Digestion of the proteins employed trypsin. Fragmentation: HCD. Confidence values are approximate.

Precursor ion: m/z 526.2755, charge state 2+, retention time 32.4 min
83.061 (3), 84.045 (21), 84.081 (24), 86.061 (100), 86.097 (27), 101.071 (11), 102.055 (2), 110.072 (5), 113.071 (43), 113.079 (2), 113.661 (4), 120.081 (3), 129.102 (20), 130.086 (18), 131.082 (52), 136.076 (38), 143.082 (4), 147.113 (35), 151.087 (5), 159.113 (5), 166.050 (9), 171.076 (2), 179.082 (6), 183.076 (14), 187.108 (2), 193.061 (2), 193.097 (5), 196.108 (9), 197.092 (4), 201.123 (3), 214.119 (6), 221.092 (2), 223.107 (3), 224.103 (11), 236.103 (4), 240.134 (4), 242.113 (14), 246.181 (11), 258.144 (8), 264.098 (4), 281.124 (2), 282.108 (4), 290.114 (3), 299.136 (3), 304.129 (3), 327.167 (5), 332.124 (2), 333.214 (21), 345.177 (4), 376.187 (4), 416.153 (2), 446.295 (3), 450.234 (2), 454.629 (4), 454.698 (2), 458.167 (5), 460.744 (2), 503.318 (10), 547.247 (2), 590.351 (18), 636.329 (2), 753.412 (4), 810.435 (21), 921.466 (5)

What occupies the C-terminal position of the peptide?
Lysine, K.

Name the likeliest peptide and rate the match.
[+42.0106]-AQGYSGLSVK, probability 0.99

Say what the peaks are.
a1 86.061, imm. Y 136.076, y1 147.113, imm. L/I 86.097, imm. K-NH3 84.081, y8 810.435, imm. Q-NH3 84.045, y3 333.214, y1-H2O 129.102, y1-NH3 130.086, y6 590.351, b2 242.113, b2-H2O 224.103, imm. Q 101.071, y2 246.181, y5 503.318, internal SGL 258.144, a2 214.119, internal SV-CO 159.113, internal GY-CO 193.097, y9-NH3 921.466, internal SGLS 345.177, y7 753.412, b3-NH3 282.108, internal SGL-H2O 240.134, y4 446.295, internal LS 201.123, b3 299.136, b3-H2O 281.124, internal GY 221.092, y9-H2O^2 460.744, internal SV 187.108

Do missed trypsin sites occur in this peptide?
No.